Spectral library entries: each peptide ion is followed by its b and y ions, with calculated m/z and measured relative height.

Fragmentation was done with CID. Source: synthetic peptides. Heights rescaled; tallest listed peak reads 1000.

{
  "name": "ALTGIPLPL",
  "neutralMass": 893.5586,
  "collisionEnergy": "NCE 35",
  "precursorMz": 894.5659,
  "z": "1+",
  "peakList": [[343.198,20,"b4"],[439.292,1000,"y4"],[456.282,180,"b5"],[552.376,30,"y5"],[553.334,220,"b6"],[609.397,40,"y6"],[666.419,960,"b7"],[710.445,90,"y7"],[763.471,60,"b8"]]
}

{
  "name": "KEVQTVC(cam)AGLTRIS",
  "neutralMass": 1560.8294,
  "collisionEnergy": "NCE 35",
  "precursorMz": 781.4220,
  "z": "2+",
  "peakList": [[258.145,40,"b2"],[357.213,110,"b3"],[375.235,50,"y3"],[423.213,30,"b7++"],[458.731,30,"b8++"],[476.283,150,"y4"],[485.272,60,"b4"],[539.290,40,"y10++"],[543.784,30,"b10++"],[586.320,40,"b5"],[589.367,130,"y5"],[594.308,30,"b11++"],[603.319,10,"y11++"],[646.388,300,"y6"],[652.853,30,"y12++"],[672.359,610,"b12++"],[685.388,180,"b6"],[717.425,250,"y7"],[728.901,1000,"b13++"],[845.419,60,"b7"],[877.456,880,"y8"],[916.456,100,"b8"],[973.477,50,"b9"],[976.524,370,"y9"],[1077.572,710,"y10"],[1086.561,110,"b10"],[1187.609,100,"b11"],[1205.631,380,"y11"],[1304.699,390,"y12"],[1433.742,260,"y13"]]
}

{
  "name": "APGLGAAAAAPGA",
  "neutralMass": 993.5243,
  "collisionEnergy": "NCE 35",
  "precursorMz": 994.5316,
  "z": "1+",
  "peakList": [[396.224,20,"b5"],[467.261,30,"b6"],[538.298,60,"b7"],[609.336,100,"b8"],[680.373,250,"b9"],[751.410,1000,"b10"],[826.442,30,"y11"],[848.462,20,"b11"],[905.484,110,"b12"],[923.495,10,"y12"]]
}

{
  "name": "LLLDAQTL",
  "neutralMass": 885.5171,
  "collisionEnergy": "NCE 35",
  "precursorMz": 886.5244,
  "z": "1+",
  "peakList": [[340.259,20,"b3"],[361.208,60,"y3"],[432.245,20,"y4"],[455.286,60,"b4"],[526.324,160,"b5"],[547.272,60,"y5"],[654.382,650,"b6"],[660.356,190,"y6"],[755.430,1000,"b7"],[773.440,200,"y7"]]
}

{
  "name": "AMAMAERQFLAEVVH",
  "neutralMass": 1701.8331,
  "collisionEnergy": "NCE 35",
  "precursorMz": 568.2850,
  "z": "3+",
  "peakList": [[203.085,69,"b2"],[274.122,69,"b3"],[334.192,42,"y6++"],[354.214,28,"y3"],[381.175,14,"b7++"],[405.162,28,"b4"],[407.727,28,"y7++"],[445.205,83,"b8++"],[471.756,14,"y8++"],[476.200,42,"b5"],[483.256,153,"y4"],[518.739,208,"b9++"],[549.806,42,"y9++"],[554.293,417,"y5"],[575.281,194,"b10++"],[605.242,28,"b6"],[610.799,83,"b11++"],[614.328,111,"y10++"],[649.846,222,"y11++"],[667.377,250,"y6"],[675.321,69,"b12++"],[715.366,431,"y12++"],[724.855,42,"b13++"],[750.885,1000,"y13++"],[761.343,28,"b7"],[814.446,69,"y7"],[816.405,42,"y14++"],[889.402,56,"b8"],[1036.470,56,"b9"]]
}